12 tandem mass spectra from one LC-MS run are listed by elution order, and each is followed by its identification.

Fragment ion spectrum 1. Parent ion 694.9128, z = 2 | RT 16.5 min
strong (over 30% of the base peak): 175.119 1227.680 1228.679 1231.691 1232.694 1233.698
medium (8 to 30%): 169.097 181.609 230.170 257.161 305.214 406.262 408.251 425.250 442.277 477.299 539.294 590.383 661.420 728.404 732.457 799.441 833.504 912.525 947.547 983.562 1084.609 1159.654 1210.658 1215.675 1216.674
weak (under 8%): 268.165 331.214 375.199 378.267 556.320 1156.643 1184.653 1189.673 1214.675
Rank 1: [+304.2071]-TALAATNPAVR
Posterior probability: 99%
Modifications: a TMTpro tag on the N-terminus; Molecular formula: C54[13C]7H106N16[15N]2O18; Calculated monoisotopic mass: 1387.8108 Da; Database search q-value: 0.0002
Peak assignments: {"y1": 175.119, "y4": 442.277, "y5": 556.320, "y7": 728.404, "y8": 799.441, "y9": 912.525, "y10": 983.562, "b1": 406.262, "b2": 477.299, "b3": 590.383, "b4": 661.420, "b5": 732.457, "b6": 833.504, "b7": 947.547, "y2-NH3": 257.161, "y4-NH3": 425.250, "y5-NH3": 539.294, "a1": 378.267, "int(PAV)": 268.165, "intact tag": 305.214}

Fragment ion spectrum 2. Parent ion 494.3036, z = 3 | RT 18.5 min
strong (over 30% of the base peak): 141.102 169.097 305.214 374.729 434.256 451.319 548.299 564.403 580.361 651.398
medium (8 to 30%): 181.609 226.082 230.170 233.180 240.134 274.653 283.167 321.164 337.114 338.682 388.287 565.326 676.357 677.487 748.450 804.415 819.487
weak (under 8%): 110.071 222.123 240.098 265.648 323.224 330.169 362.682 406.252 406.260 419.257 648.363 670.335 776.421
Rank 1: [+304.2071]-ENQQLIK[+304.2071]
Posterior probability: 99%
Modifications: a TMTpro tag on the N-terminus and a TMTpro tag on K7; Molecular formula: C53[13C]14H115N13[15N]4O19; Calculated monoisotopic mass: 1479.8906 Da; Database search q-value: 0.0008
Peak assignments: {"y1": 451.319, "y2": 564.403, "y3": 677.487, "b1": 434.256, "b2": 548.299, "b3": 676.357, "b4": 804.415, "a1": 406.260, "a3": 648.363, "a4": 776.421, "intact tag": 305.214}

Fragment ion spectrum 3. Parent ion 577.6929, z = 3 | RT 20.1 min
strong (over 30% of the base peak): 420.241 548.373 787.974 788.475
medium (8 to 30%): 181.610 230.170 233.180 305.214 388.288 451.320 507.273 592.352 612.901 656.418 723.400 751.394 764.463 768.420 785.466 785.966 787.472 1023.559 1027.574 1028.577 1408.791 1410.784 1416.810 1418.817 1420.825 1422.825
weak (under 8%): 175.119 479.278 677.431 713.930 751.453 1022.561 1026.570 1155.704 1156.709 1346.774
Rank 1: [+304.2071]-DSPFK[+304.2071]PK[+304.2071]
Posterior probability: 99%
Modifications: a TMTpro tag on the N-terminus, a TMTpro tag on K5 and a TMTpro tag on K7; Molecular formula: C62[13C]21H134N12[15N]6O20; Calculated monoisotopic mass: 1730.0548 Da; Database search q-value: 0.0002
Peak assignments: {"y1": 451.320, "y2": 548.373, "y5²⁺": 612.901, "y6²⁺": 656.418, "b1": 420.241, "b2": 507.273, "b4": 751.394, "b5²⁺": 592.352, "a2": 479.278, "a4": 723.400, "int(PFK[+304.2071])": 677.431, "int(SPFK[+304.2071])": 764.463, "intact tag": 305.214}

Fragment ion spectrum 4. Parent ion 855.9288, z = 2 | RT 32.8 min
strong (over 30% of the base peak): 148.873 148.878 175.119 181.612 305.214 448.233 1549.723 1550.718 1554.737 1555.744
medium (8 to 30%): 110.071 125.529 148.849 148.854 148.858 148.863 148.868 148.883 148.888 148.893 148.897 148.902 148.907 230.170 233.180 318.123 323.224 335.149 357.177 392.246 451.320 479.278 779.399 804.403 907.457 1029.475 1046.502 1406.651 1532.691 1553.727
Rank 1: [+304.2071]-SSWNQLQDLC[+57.0215]R
Posterior probability: 99%
Modifications: a TMTpro tag on the N-terminus and carbamidomethylation on C10; Molecular formula: C66[13C]7H116N20[15N]2O23S; Calculated monoisotopic mass: 1709.8480 Da; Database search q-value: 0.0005
Peak assignments: {"y1": 175.119, "y2": 335.149, "y3": 448.233, "y6": 804.403, "y8": 1046.502, "b1": 392.246, "b2": 479.278, "b4": 779.399, "b5": 907.457, "y2-NH3": 318.123, "y8-NH3": 1029.475, "int(LQD)": 357.177, "intact tag": 305.214}

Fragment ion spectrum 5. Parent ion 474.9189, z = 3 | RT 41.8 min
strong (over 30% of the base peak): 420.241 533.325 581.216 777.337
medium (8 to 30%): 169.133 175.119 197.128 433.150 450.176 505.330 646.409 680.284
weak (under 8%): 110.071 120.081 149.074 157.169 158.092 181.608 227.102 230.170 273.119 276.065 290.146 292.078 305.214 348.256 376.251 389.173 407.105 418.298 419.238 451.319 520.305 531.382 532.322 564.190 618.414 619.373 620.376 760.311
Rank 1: [+304.2071]-DLLPVMC[+57.0215]DR
Posterior probability: 99%
Modifications: a TMTpro tag on the N-terminus and carbamidomethylation on C7; Molecular formula: C54[13C]7H104N14[15N]2O18S2; Calculated monoisotopic mass: 1421.7331 Da; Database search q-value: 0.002
Peak assignments: {"y1": 175.119, "y2": 290.146, "y3": 450.176, "y4": 581.216, "y5": 680.284, "y6": 777.337, "y6²⁺": 389.173, "b1": 420.241, "b2": 533.325, "b3": 646.409, "y1-NH3": 158.092, "y2-NH3": 273.119, "y3-NH3": 433.150, "y4-NH3": 564.190, "y6-NH3": 760.311, "a2": 505.330, "a3": 618.414, "int(PV-CO)": 169.133, "int(PV)": 197.128, "int(C[+57.0215]D)": 276.065, "int(MC[+57.0215])": 292.078, "int(MC[+57.0215]D)": 407.105, "intact tag": 305.214}

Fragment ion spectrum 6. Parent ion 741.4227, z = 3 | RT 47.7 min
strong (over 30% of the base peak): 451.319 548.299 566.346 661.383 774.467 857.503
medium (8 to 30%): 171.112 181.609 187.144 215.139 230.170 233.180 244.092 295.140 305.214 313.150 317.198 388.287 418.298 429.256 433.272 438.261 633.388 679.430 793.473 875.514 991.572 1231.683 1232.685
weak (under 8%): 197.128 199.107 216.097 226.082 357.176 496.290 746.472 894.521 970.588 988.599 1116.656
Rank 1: [+304.2071]-QDIITLQDPTNLDK[+304.2071]
Posterior probability: 99%
Modifications: a TMTpro tag on the N-terminus and a TMTpro tag on K14; Molecular formula: C85[13C]14H166N20[15N]4O32; Calculated monoisotopic mass: 2221.2451 Da; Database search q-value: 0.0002
Peak assignments: {"y1": 451.319, "y2": 566.346, "y3": 679.430, "y4": 793.473, "y5": 894.521, "y6": 991.572, "y6²⁺": 496.290, "b1": 433.272, "b2": 548.299, "b3": 661.383, "b4": 774.467, "b5": 875.514, "b6": 988.599, "b7": 1116.656, "b8": 1231.683, "b5-H2O": 857.503, "b6-H2O": 970.588, "a3": 633.388, "a4": 746.472, "int(PT-CO)": 171.112, "int(IT-CO)": 187.144, "int(IT-H2O)": 197.128, "int(PT)": 199.107, "int(IT)": 215.139, "int(TN)": 216.097, "int(QD)": 244.092, "int(PTN-H2O)": 295.140, "int(PTN)": 313.150, "int(LQD)": 357.176, "intact tag": 305.214, "b8 isotope": 1232.685}

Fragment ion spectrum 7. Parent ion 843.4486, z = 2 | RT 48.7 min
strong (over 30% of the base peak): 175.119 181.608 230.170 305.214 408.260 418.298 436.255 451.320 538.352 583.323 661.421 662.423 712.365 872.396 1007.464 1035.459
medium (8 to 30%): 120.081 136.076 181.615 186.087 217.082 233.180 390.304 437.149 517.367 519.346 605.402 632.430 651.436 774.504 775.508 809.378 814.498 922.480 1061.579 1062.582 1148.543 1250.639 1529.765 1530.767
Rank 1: [+304.2071]-MFEC[+57.0215]YLSK[+304.2071]
Posterior probability: 99%
Modifications: a TMTpro tag on the N-terminus, carbamidomethylation on C4 and a TMTpro tag on K8; Molecular formula: C64[13C]14H122N12[15N]4O20S2; Calculated monoisotopic mass: 1684.8814 Da; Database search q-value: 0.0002
Peak assignments: {"y1": 451.320, "y2": 538.352, "y3": 651.436, "y4": 814.498, "y7": 1250.639, "b1": 436.255, "b2": 583.323, "b3": 712.365, "b4": 872.396, "b5": 1035.459, "b6": 1148.543, "a1": 408.260, "a5": 1007.464, "int(FEC[+57.0215])": 437.149, "imm. F": 120.081, "imm. Y": 136.076, "intact tag": 305.214}

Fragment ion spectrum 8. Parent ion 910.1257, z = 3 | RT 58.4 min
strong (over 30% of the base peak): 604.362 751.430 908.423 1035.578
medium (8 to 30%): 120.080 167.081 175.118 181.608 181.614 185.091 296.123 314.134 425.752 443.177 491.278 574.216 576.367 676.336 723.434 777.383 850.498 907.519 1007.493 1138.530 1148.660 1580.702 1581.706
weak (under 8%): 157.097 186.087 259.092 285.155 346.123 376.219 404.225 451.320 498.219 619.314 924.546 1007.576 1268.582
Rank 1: [+304.2071]-GELFVGQLPSEEMVMTGSQGATR
Posterior probability: 99%
Modifications: a TMTpro tag on the N-terminus; Molecular formula: C110[13C]7H191N29[15N]2O39S2; Calculated monoisotopic mass: 2727.3532 Da; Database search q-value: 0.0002
Peak assignments: {"y1": 175.118, "y4": 404.225, "y6": 619.314, "y7": 676.336, "y8": 777.383, "y9": 908.423, "y10": 1007.493, "y11": 1138.530, "y15": 1580.702, "b2": 491.278, "b3": 604.362, "b4": 751.430, "b5": 850.498, "b6": 907.519, "b7": 1035.578, "b8": 1148.660, "a3": 576.367, "a4": 723.434, "a7": 1007.576, "int(VG)": 157.097, "int(PS-H2O)": 167.081, "int(PS)": 185.091, "int(GQ)": 186.087, "int(EE)": 259.092, "int(VGQ)": 285.155, "int(PSE-H2O)": 296.123, "int(PSE)": 314.134, "int(SEE)": 346.123, "int(PSEE)": 443.177, "int(PSEEM)": 574.216, "imm. F": 120.080, "y15 isotope": 1581.706}

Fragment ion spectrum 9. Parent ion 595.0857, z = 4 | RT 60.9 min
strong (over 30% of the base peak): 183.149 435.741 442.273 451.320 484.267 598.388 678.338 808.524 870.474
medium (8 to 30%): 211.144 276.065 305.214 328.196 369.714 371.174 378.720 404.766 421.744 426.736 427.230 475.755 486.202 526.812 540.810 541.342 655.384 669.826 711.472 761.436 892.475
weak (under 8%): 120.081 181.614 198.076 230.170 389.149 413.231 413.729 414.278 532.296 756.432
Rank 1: [+304.2071]-HVNTNPLC[+57.0215]DLTPIFK[+304.2071]
Posterior probability: 99%
Modifications: a TMTpro tag on the N-terminus, carbamidomethylation on C8 and a TMTpro tag on K15; Molecular formula: C95[13C]14H175N23[15N]4O29S; Calculated monoisotopic mass: 2376.3121 Da; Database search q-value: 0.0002
Peak assignments: {"y1": 451.320, "y2": 598.388, "y3": 711.472, "y4": 808.524, "y4²⁺": 404.766, "b1": 442.273, "b2": 541.342, "b3": 655.384, "b3²⁺": 328.196, "b4": 756.432, "b4²⁺": 378.720, "b5": 870.474, "b5²⁺": 435.741, "b6²⁺": 484.267, "b7²⁺": 540.810, "b9²⁺": 678.338, "b4-H2O²⁺": 369.714, "b5-H2O²⁺": 426.736, "b5-NH3²⁺": 427.230, "b6-NH3²⁺": 475.755, "b7-NH3²⁺": 532.296, "b9-NH3²⁺": 669.826, "a1": 414.278, "int(PL-CO)": 183.149, "int(PL)": 211.144, "int(C[+57.0215]D)": 276.065, "int(PLC[+57.0215])": 371.174, "int(LC[+57.0215]D)": 389.149, "int(PLC[+57.0215]D)": 486.202, "imm. F": 120.081, "intact tag": 305.214}

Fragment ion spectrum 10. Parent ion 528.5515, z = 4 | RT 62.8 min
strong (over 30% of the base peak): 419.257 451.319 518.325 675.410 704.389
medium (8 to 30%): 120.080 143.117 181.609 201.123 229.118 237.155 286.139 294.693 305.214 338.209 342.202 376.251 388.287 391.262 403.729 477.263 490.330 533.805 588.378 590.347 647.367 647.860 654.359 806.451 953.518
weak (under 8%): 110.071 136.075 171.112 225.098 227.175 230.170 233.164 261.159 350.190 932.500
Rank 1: [+304.2071]-NVEGLDLLFMSHK[+304.2071]
Posterior probability: 99%
Modifications: a TMTpro tag on the N-terminus and a TMTpro tag on K13; Molecular formula: C83[13C]14H157N19[15N]4O26S; Calculated monoisotopic mass: 2110.1742 Da; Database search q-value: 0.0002
Peak assignments: {"y1": 451.319, "y2": 588.378, "y2²⁺": 294.693, "y3": 675.410, "y3²⁺": 338.209, "y4": 806.451, "y4²⁺": 403.729, "y5": 953.518, "y5²⁺": 477.263, "y6²⁺": 533.805, "y7²⁺": 590.347, "y8²⁺": 647.860, "b1": 419.257, "b2": 518.325, "b3": 647.367, "b4": 704.389, "b6": 932.500, "a1": 391.262, "a2": 490.330, "int(GL-CO)": 143.117, "int(GL)": 171.112, "int(VE-CO)": 201.123, "int(SH)": 225.098, "int(LL)": 227.175, "int(VE)": 229.118, "int(LF-CO)": 233.164, "int(LF)": 261.159, "int(VEG)": 286.139, "int(LDL)": 342.202, "imm. H": 110.071, "imm. F": 120.080, "intact tag": 305.214}

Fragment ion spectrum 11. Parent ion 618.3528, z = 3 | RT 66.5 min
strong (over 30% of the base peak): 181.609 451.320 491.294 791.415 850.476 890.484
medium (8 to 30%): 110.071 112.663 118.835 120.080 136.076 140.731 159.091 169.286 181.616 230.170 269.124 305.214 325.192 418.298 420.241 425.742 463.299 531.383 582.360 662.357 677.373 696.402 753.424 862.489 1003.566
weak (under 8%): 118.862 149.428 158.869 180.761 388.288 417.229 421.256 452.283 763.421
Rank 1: [+304.2071]-WWNVLPGNMK[+304.2071]
Posterior probability: 99%
Modifications: a TMTpro tag on the N-terminus and a TMTpro tag on K10; Molecular formula: C75[13C]14H135N17[15N]4O19S; Calculated monoisotopic mass: 1852.0315 Da; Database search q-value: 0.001
Peak assignments: {"y1": 451.320, "y2": 582.360, "y3": 696.402, "y4": 753.424, "y5": 850.476, "y5²⁺": 425.742, "b1": 491.294, "b2": 677.373, "b3": 791.415, "b4": 890.484, "b5": 1003.566, "y5-NH3²⁺": 417.229, "a1": 463.299, "a3": 763.421, "a4": 862.489, "int(PGN)": 269.124, "imm. W": 159.091, "intact tag": 305.214}

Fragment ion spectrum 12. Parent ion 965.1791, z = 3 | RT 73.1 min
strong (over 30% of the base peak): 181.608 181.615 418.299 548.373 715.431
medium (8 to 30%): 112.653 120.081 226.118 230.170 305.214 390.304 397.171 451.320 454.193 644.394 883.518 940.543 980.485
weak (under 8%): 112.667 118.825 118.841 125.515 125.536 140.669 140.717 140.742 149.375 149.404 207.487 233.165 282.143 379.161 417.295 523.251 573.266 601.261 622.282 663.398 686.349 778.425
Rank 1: [+304.2071]-IPEAPAGPPSDFGLFLSDDDPK[+304.2071]
Posterior probability: 90%
Modifications: a TMTpro tag on the N-terminus and a TMTpro tag on K22; Molecular formula: C120[13C]14H203N25[15N]4O41; Calculated monoisotopic mass: 2892.5042 Da; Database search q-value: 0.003
Peak assignments: {"y1": 451.320, "y2": 548.373, "y3": 663.398, "y4": 778.425, "y6": 980.485, "b1": 418.299, "b3": 644.394, "b4": 715.431, "b6": 883.518, "b7": 940.543, "a1": 390.304, "int(PAG)": 226.118, "int(PPS)": 282.143, "int(PPSD)": 397.171, "int(PEAPAG)": 523.251, "int(PPSDFG)": 601.261, "imm. F": 120.081, "intact tag": 305.214}

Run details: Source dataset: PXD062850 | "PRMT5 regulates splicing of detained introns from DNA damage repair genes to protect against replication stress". In terms of species, the sample is from Homo sapiens. Sample details: material: Merkel cell carcinoma cells. Enzyme used for proteolysis: trypsin. Run on Orbitrap Eclipse, fragmented with HCD.